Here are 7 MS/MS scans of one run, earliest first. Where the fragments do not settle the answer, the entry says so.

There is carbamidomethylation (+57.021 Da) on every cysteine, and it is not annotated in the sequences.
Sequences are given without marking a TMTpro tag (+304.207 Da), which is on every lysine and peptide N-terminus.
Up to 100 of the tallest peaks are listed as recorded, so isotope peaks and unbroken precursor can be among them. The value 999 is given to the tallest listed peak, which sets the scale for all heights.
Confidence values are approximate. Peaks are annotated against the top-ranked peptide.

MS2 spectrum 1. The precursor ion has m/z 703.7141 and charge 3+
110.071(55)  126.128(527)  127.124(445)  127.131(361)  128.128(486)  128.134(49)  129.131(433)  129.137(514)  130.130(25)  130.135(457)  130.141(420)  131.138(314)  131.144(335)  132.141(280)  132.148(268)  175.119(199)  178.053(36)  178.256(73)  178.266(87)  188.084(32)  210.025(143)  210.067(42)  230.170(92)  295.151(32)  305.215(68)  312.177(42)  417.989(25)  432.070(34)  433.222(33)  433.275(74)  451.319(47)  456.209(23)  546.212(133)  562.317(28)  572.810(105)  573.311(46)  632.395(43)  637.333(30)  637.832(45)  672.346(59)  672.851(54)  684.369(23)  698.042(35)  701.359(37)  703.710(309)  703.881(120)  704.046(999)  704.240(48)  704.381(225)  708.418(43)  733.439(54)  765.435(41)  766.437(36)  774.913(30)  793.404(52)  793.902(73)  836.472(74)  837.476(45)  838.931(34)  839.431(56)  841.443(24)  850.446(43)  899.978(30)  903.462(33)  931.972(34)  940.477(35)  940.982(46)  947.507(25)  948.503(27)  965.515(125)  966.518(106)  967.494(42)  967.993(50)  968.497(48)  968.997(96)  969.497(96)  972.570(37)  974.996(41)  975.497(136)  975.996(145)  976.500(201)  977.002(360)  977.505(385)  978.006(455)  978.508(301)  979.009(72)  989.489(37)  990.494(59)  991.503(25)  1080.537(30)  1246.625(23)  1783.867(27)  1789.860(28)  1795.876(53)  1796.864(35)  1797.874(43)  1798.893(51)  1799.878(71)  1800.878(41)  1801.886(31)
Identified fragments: no assignments
Candidates: none found

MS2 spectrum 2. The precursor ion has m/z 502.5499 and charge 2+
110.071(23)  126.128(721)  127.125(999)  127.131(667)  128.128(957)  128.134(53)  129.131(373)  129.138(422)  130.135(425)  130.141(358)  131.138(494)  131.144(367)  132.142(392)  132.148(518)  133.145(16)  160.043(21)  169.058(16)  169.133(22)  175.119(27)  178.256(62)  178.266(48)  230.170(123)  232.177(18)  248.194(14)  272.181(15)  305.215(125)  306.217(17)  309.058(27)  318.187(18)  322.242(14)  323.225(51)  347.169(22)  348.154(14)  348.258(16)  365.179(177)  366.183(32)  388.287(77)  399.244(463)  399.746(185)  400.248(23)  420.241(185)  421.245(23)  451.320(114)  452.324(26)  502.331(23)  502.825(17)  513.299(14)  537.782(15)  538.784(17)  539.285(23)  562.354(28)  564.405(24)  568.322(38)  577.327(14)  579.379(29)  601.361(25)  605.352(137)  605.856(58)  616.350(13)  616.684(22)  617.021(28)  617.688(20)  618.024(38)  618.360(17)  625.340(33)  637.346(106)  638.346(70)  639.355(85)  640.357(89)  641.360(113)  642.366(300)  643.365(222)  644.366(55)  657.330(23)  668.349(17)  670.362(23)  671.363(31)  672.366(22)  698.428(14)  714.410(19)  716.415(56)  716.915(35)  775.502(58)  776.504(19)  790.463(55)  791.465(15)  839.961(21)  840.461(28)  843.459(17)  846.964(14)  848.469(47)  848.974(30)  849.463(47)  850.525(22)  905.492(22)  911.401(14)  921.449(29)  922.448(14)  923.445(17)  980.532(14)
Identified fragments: no assignments
Candidates: not identified

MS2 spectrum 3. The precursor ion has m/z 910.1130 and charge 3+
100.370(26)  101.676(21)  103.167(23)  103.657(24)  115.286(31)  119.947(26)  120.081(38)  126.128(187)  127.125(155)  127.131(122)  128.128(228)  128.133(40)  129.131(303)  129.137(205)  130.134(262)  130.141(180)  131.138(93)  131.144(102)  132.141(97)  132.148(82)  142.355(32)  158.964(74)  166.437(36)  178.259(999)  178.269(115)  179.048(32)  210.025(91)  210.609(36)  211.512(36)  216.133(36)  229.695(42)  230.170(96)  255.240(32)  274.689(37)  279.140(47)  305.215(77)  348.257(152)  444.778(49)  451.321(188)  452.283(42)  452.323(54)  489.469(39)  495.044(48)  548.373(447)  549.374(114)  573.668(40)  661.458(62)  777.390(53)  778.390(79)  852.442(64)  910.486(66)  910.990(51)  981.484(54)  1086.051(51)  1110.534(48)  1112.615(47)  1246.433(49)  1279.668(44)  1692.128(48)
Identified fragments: no assignments
Candidates: none found

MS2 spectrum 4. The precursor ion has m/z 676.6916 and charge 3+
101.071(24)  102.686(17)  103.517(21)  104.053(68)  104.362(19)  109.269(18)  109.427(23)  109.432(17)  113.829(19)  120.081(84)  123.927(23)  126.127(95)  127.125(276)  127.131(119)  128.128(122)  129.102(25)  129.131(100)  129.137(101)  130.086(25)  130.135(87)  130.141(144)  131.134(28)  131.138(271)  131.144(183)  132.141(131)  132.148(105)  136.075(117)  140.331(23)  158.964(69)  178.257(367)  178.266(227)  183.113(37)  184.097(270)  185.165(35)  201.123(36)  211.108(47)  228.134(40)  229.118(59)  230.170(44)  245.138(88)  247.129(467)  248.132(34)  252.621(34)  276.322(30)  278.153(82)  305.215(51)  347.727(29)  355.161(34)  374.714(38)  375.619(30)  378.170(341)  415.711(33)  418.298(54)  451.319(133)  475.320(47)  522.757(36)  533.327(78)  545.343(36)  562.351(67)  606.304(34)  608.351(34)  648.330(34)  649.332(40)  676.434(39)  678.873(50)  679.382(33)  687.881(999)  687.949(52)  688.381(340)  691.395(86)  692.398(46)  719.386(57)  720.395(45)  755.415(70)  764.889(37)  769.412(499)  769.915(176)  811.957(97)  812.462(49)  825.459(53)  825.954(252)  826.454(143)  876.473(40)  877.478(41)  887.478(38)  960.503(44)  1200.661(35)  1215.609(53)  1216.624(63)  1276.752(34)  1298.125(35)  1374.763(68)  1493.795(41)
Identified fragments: no assignments
Candidates: unassigned

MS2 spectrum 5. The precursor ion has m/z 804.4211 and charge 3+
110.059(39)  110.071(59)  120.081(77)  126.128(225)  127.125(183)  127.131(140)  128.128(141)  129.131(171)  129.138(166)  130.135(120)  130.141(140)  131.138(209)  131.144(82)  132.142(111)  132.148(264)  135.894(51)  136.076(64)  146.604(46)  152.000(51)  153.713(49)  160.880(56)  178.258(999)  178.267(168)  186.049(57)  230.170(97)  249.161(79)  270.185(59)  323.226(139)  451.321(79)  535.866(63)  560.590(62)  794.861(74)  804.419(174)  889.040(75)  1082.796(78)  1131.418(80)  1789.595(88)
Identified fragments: no assignments
Candidates: no confident match

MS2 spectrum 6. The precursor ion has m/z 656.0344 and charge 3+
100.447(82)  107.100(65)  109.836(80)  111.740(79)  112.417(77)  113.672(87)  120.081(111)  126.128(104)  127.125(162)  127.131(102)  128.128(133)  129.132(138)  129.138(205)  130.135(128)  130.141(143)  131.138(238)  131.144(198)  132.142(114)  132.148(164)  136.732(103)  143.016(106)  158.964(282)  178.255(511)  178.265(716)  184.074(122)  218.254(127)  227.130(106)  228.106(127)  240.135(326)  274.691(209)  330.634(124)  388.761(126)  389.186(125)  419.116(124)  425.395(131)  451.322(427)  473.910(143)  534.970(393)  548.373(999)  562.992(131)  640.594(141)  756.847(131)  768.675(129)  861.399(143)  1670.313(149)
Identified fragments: no assignments
Candidates: not identified

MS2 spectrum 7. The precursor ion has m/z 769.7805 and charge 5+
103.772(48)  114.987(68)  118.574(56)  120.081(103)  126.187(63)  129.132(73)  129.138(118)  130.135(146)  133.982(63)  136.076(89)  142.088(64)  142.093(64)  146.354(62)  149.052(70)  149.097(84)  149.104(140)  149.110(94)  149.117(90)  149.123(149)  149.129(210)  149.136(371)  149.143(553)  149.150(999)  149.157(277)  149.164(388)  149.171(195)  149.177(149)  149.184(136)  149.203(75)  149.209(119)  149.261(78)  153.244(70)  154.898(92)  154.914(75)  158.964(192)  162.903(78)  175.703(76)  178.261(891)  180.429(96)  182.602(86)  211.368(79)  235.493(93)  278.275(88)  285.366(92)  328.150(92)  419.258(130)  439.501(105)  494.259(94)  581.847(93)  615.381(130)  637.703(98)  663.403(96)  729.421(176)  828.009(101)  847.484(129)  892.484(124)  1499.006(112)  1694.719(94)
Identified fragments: y3 +PDK = 663.403, y5 +PS = 847.484, b1 +N = 419.258, b3 +PV = 615.381, b4 +N = 729.421, b5 +Y = 892.484, imm(F) = 120.081, imm(Y) = 136.076, reporter = 129.132, reporter = 129.138, reporter = 130.135
Candidates: {"NPVNYFAEVEQMAFDPSNM[+15.9949]PPGIEPSPDK": "35%", "NPVNYFAEVEQM[+15.9949]AFDPSNMPPGIEPSPDK": "25%"}
The fragments leave the site open.

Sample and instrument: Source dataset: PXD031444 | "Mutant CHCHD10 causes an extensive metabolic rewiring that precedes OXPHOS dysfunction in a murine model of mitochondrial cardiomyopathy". Taxonomy: Mus musculus. Conditions of this sample: material: heart. Digestion: trypsin. Tandem mass spectra were obtained on Orbitrap Fusion Lumos by means of HCD fragmentation.